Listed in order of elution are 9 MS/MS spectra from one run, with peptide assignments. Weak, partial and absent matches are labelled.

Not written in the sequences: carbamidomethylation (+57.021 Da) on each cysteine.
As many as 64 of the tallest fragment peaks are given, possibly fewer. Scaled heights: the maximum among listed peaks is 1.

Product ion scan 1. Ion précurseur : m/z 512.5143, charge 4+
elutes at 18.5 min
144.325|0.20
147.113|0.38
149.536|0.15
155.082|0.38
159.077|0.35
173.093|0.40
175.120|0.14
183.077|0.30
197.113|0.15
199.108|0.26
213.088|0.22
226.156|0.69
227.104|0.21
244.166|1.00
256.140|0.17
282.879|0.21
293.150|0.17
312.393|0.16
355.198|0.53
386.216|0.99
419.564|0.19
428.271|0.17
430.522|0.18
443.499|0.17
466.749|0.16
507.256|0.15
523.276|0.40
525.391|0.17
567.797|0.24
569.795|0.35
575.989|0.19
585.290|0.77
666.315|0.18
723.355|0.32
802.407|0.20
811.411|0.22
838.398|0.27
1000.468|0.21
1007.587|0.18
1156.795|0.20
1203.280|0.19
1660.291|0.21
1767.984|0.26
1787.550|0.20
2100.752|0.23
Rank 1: EAPKEEPKPEAQKPDEPK
Confidence: 0.90
Elemental formula: C89H143N23O32
Monoisotopic mass: 2046.0269 Da
Cleavages seen: 5 of 17
Assignments: {"y1": 147.113, "a2": 173.093, "b2-H2O": 183.077, "y2-H2O": 226.156, "y2": 244.166, "y5(2+)": 293.150, "y3-H2O": 355.198, "y10(2+)": 569.795, "y5": 585.290, "b6-H2O": 666.315, "y14-H2O(2+)": 802.407, "y14(2+)": 811.411}

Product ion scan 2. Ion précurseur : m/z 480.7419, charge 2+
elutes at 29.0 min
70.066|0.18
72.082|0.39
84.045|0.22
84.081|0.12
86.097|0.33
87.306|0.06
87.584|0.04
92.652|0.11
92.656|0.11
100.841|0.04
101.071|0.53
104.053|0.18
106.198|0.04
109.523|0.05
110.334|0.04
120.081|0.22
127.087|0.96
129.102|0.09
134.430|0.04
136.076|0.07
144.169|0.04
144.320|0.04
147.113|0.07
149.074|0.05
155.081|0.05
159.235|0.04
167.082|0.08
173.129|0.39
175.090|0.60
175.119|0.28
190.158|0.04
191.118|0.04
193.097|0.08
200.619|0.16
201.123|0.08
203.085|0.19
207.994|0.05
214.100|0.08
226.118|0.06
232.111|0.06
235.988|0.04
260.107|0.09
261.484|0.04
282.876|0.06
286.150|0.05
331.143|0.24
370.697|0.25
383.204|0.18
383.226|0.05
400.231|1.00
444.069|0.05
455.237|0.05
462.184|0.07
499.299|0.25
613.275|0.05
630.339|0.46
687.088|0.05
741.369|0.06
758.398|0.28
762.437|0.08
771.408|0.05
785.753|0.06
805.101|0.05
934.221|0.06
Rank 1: AMQMVPQR
Confidence: 0.99
Elemental formula: C39H69N13O11S2
Monoisotopic mass: 959.4681 Da
Cleavages seen: 5 of 7
Assignments: {"imm. P": 70.066, "imm. V": 72.082, "imm. Q-NH3": 84.045, "imm. Q": 101.071, "imm. M": 104.053, "a2": 175.090, "y1": 175.119, "b2": 203.085, "internal PQ": 226.118, "internal MQ-CO": 232.111, "internal MQ": 260.107, "y2-NH3": 286.150, "b3": 331.143, "y3-NH3": 383.204, "y3": 400.231, "b4": 462.184, "y4": 499.299, "y5": 630.339, "y6-NH3": 741.369, "y6": 758.398}

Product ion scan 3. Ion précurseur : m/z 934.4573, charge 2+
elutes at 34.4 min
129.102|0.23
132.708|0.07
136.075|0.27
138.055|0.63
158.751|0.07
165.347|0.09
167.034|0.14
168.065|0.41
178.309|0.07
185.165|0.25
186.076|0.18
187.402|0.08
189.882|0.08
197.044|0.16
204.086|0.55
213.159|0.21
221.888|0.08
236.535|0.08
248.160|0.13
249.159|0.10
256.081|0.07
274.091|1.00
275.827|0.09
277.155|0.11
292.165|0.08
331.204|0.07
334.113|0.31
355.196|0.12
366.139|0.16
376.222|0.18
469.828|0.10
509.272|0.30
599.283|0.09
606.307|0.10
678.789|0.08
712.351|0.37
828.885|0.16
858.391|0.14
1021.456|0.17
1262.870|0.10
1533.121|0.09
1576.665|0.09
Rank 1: VIYLDDKYHDTQETK
Confidence: 0.90
Elemental formula: C83H126N20O29
Monoisotopic mass: 1866.9000 Da
Cleavages seen: 6 of 14
Assignments: {"y1-H2O": 129.102, "imm. Y": 136.075, "a2": 185.165, "b2": 213.159, "y2": 248.160, "b3": 376.222, "y5": 606.307, "y7": 858.391, "y8": 1021.456}

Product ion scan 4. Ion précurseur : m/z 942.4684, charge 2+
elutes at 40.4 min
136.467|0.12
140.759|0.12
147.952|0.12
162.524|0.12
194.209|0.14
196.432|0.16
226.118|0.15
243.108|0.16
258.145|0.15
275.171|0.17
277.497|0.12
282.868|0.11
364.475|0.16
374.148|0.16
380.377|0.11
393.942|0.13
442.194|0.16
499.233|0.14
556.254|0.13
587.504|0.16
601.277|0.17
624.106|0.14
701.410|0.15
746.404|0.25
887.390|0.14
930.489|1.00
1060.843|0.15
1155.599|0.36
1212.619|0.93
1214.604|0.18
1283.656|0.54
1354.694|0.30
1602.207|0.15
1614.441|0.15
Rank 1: GVMGGQAAGPQPSGAETIQK
Confidence: 0.90
Elemental formula: C78H130N24O28S
Monoisotopic mass: 1882.9207 Da
Cleavages seen: 7 of 19
Assignments: {"internal PQ": 226.118, "internal GGQ": 243.108, "y2-NH3": 258.145, "y2": 275.171, "internal MGGQ": 374.148, "internal PSGAE": 442.194, "b7": 601.277, "y7": 746.404, "y9": 930.489, "y11": 1155.599, "y12": 1212.619, "y13": 1283.656, "y14": 1354.694}

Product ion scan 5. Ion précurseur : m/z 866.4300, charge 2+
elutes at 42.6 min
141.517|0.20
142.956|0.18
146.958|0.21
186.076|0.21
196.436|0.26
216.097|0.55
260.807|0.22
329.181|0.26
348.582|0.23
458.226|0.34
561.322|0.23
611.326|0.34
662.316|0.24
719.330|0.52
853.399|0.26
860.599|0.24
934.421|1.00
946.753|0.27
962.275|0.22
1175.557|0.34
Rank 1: SQLEVLQSQGNDQGTK
Confidence: 0.90
Elemental formula: C70H118N22O29
Monoisotopic mass: 1730.8435 Da
Cleavages seen: 7 of 15
Assignments: {"b2": 216.097, "b3": 329.181, "b4": 458.226, "y6": 662.316, "y7": 719.330, "y9": 934.421, "y11": 1175.557}

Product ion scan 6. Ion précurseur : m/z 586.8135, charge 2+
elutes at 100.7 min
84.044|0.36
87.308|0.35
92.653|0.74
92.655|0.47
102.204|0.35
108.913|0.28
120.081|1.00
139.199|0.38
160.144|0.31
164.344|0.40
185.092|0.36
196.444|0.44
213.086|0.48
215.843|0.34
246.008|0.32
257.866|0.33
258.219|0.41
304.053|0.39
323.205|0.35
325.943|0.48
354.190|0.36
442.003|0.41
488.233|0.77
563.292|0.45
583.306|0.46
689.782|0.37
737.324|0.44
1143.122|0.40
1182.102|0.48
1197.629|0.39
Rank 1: DPFLVLPEDK
Confidence: 0.60
Assignments: {"imm. E-H2O": 84.044, "imm. F": 120.081, "a2": 185.092, "b2": 213.086, "y4": 488.233, "y5-H2O": 583.306}

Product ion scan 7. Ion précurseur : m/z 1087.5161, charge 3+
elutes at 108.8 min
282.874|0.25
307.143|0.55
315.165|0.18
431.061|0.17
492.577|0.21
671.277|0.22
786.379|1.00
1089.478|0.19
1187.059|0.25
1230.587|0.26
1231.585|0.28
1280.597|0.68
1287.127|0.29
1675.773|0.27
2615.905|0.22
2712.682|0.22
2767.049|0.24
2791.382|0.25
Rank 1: VNTCGGVLSDSNGALTSPLHPSFYPPAVDCK
Confidence: 0.60
Assignments: {"y2": 307.143, "b3": 315.165, "b7-NH3": 671.277, "y7": 786.379, "y22(2+)": 1187.059, "y23(2+)": 1230.587, "y11": 1280.597, "y24(2+)": 1287.127}

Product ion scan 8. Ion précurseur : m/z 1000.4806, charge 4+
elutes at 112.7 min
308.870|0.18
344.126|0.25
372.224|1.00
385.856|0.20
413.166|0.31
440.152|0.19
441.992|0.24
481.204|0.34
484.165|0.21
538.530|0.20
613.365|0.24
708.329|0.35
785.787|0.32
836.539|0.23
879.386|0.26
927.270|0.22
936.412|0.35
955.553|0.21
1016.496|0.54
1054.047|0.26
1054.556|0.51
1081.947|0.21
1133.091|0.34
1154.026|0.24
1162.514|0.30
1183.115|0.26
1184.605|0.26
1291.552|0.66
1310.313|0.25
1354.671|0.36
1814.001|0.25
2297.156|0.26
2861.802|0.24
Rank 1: [+42.0106]-ATEHINGNGPEEPMDTSAAVTHSEHFQTLLEAGLPQK
Confidence: 0.90
Elemental formula: C171H264N48O61S
Monoisotopic mass: 3997.8752 Da
Cleavages seen: 9 of 36
Assignments: {"internal PMD": 344.126, "y3": 372.224, "internal GPEE": 413.166, "b4": 481.204, "y6": 613.365, "b6": 708.329, "b8": 879.386, "b9": 936.412, "b11": 1162.514, "y22(2+)": 1183.115, "b12": 1291.552, "y25(2+)": 1354.671}

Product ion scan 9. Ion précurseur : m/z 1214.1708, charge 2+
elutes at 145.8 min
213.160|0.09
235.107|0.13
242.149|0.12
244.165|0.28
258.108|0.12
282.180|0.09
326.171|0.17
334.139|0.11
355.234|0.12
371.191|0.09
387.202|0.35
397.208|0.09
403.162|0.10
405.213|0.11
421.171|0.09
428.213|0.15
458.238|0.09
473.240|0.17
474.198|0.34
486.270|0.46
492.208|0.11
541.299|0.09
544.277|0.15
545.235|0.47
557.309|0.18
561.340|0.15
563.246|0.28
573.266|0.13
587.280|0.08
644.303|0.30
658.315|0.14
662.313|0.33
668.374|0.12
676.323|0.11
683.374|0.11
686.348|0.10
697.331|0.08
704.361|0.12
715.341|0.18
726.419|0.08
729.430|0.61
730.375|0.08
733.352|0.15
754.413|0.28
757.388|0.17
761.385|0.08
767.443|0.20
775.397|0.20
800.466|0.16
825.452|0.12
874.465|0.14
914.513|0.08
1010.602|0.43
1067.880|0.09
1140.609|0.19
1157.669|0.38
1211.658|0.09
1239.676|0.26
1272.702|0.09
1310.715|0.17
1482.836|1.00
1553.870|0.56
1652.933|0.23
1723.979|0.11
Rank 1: IVSFADAAVAPIDFPIAPAFAVPK
Confidence: 0.99
Elemental formula: C118H179N25O30
Monoisotopic mass: 2426.3250 Da
Cleavages seen: 12 of 23
Assignments: {"b2": 213.160, "internal AAV": 242.149, "y2": 244.165, "internal ADA": 258.108, "b3-H2O": 282.180, "internal PID": 326.171, "internal FAD": 334.139, "internal APAF": 387.202, "internal APID": 397.208, "internal VSFA": 405.213, "internal SFAD": 421.171, "internal PIDF": 473.240, "internal PAFAV": 486.270, "y5": 561.340, "internal PIDFPI": 683.374, "b7-H2O": 686.348, "b7": 704.361, "y7": 729.430, "b8-H2O": 757.388, "b8": 775.397, "y8": 800.466, "b9": 874.465, "y10": 1010.602, "y11": 1157.669, "y12": 1272.702, "y14": 1482.836, "y15": 1553.870, "y16": 1652.933, "y17": 1723.979}

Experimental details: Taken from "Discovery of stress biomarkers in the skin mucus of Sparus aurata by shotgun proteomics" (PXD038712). Taxonomy: Sparus aurata. The sample was digested using trypsin. Acquired on Q Exactive.